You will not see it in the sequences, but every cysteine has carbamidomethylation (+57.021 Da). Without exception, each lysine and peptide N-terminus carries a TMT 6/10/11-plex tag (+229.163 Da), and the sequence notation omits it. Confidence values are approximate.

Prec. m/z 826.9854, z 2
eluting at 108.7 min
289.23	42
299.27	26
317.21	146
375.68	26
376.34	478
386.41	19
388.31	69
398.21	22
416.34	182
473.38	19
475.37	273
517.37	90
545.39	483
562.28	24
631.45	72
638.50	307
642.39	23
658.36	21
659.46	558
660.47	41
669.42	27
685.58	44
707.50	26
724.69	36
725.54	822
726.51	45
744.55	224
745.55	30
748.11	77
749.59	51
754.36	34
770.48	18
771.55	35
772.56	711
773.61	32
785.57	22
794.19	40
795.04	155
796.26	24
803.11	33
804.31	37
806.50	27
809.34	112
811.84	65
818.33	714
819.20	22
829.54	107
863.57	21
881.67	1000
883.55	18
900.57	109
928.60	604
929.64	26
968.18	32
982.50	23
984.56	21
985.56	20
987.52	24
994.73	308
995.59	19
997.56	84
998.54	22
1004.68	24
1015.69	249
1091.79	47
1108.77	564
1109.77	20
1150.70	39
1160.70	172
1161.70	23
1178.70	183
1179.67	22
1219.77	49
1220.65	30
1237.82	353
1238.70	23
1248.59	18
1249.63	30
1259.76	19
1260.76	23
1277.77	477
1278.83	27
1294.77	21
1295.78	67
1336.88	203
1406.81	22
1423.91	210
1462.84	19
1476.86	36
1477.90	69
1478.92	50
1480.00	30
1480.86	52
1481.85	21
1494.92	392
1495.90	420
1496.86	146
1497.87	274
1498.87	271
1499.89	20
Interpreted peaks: y1 (376.34); y2 (475.37); y3 (638.50); y4 (725.54); y6 (881.67); y7 (994.73); y8 (1108.77); y9 (1237.82); y10 (1336.88); b1 (317.21); b2 (416.34); b3 (545.39); b4 (659.46); b5 (772.56); b6 (829.54); b7 (928.60); b8 (1015.69); b9 (1178.70); b10 (1277.77); y4-18 (707.50); y5-18 (806.50); y6-18 (863.57); y8-17 (1091.79); y9-18 (1219.77); b4-17 (642.39); b8-18 (997.56); b9-18 (1160.70); b10-18 (1259.76); b10-17 (1260.76); a1 (289.23); a2 (388.31); a3 (517.37); a4 (631.45); a5 (744.55); a7 (900.57); a9 (1150.70); parent-18^2+ (818.33); b4 iso1 (660.47); y4 iso1 (726.51); b5 iso1 (773.61); b7 iso1 (929.64); y7 iso1 (995.59); y8 iso1 (1109.77); b9 iso1 (1179.67); y9-18 iso1 (1220.65); y9 iso1 (1238.70); b10 iso1 (1278.83)
Peptide matches:
- SVENLGVSYVK	0.99
Mods: only the fixed ones | Calculated mass: 1651.9551 Da | Precursor mass error: +0.7 ppm | Bond coverage: 10 of 10 | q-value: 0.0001 | Protein: DNA primase large subunit (PRIM2, P49643) | Species: Homo sapiens | Observed mass: 1651.956 Da | Order taken from the database: none

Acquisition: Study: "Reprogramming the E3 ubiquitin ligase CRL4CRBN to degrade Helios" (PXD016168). Species sampled: Homo sapiens. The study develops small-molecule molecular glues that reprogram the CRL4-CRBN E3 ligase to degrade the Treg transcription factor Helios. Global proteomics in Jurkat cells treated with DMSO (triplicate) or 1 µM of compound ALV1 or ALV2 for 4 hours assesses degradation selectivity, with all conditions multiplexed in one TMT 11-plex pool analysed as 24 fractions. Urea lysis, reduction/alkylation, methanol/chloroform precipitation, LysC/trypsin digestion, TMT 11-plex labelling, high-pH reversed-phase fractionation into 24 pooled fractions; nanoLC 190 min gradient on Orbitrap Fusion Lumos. Recorded for this sample: run type: fraction series; strain: Jurkat; material: cells; health: T-cell acute lymphoblastic leukemia cell line; time: 4 hours; tmt channels: vehicle (DMSO) x3, ALV1 1 µM, ALV2 1 µM; fraction: 19. The peptides result from digestion with trypsin. Data were collected with CID fragmentation on Orbitrap Fusion Lumos. Fragment m/z values are accurate only to about 0.5.